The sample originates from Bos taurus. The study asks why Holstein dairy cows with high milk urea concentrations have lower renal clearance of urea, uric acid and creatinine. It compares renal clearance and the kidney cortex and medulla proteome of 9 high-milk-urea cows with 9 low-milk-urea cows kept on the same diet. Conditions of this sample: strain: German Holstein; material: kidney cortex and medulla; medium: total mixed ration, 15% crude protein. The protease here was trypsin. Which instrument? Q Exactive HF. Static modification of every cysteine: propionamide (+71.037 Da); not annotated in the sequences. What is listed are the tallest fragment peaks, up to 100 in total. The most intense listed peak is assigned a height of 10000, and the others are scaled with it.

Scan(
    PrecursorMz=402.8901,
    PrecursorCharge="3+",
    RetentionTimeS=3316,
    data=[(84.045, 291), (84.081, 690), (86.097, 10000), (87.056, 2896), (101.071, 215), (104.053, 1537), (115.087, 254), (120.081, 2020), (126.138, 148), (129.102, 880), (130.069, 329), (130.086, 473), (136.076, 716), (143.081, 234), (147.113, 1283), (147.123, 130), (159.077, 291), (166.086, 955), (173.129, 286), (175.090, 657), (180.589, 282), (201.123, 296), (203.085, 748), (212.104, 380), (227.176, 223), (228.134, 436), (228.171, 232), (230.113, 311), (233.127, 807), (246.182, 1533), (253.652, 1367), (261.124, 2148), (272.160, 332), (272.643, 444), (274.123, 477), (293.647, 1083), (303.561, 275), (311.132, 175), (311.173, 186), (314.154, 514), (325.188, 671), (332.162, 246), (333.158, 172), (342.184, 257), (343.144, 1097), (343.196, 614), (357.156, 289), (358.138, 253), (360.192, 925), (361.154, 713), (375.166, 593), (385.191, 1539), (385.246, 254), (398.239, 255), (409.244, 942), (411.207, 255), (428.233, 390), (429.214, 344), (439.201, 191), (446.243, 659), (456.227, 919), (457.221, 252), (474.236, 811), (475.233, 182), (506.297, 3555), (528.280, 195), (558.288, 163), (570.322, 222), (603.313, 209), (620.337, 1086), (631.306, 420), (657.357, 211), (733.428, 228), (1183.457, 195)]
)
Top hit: MAASLLNPYVK, probability 0.99
Modifications: none | Formula: C55H91N13O15S | Calculated mass: 1205.6478 Da | Precursor error: +0.5 ppm | Intensity explained: 77% | Bonds covered: 9 of 10 | Precursor neutral mass: 1205.648 Da
Annotation:
147.113,y1
246.182,y2
409.244,y3
506.297,y4
253.652,y4²⁺
620.337,y5
733.428,y6
203.085,b2
274.123,b3
361.154,b4
474.236,b5
129.102,y1-H2O
130.086,y1-NH3
228.171,y2-H2O
603.313,y5-NH3
343.144,b4-H2O
456.227,b5-H2O
175.090,a2
333.158,a4
446.243,a5
115.087,AA-CO internal
143.081,AA internal
159.077,AS internal
173.129,SL-CO internal
201.123,SL internal
212.104,NP internal
227.176,LL internal
228.134,LN internal
230.113,AAS internal
233.127,PY-CO internal
261.124,PY internal
272.160,ASL internal
325.188,LNP internal
343.196,AASL internal
360.192,PYV internal
375.166,NPY internal
385.246,ASLL internal
84.081,K-NH3 immonium
86.097,L/I immonium
87.056,N immonium
104.053,M immonium
136.076,Y immonium